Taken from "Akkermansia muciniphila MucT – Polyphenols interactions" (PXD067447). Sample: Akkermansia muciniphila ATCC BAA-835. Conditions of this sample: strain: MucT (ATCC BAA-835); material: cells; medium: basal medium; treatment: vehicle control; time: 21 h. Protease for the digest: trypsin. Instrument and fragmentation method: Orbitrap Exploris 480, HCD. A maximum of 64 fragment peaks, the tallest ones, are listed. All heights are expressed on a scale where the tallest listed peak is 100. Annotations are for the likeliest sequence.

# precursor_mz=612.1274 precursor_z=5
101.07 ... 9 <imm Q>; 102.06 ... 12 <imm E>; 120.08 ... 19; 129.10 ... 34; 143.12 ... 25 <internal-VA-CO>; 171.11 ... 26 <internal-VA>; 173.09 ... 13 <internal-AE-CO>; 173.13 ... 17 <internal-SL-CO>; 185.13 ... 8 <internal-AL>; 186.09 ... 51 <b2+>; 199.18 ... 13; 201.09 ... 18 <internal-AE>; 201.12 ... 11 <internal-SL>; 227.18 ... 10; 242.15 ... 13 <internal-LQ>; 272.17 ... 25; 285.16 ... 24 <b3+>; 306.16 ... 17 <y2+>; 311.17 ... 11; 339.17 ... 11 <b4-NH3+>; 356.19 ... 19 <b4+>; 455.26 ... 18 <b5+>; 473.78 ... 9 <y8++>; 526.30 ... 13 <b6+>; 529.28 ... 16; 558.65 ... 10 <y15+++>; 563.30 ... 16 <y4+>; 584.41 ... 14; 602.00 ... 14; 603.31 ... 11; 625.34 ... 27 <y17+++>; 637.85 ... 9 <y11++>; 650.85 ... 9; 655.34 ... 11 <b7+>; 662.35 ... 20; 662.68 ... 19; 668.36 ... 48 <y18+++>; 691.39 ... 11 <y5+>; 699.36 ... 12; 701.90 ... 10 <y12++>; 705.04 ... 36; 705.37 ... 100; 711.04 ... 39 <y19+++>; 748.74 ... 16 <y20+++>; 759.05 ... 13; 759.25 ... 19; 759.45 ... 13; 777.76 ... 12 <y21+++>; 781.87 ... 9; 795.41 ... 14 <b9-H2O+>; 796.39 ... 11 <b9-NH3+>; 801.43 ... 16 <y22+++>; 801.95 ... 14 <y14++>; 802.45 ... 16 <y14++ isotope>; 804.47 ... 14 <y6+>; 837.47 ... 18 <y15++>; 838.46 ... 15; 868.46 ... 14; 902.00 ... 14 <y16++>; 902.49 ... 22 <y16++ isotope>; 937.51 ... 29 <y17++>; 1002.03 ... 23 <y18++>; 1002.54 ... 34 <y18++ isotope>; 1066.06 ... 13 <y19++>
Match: ANVAVAEASLQEAEASLKQAEAALKKEMR
Confidence in the match: 0.99
Formula: C129H222N38O45S
Precursor mass error: +1.1 ppm
Bond coverage: 21 of 28
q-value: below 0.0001
Protein: Efflux transporter, RND family, MFP subunit (Amuc_0102, B2ULQ3)
Protein positions: 170-198
Taxon: Akkermansia muciniphila
Stretches of unproven order: A1-N2, S16-L17, Q19-E21, K26-E27, M28-R29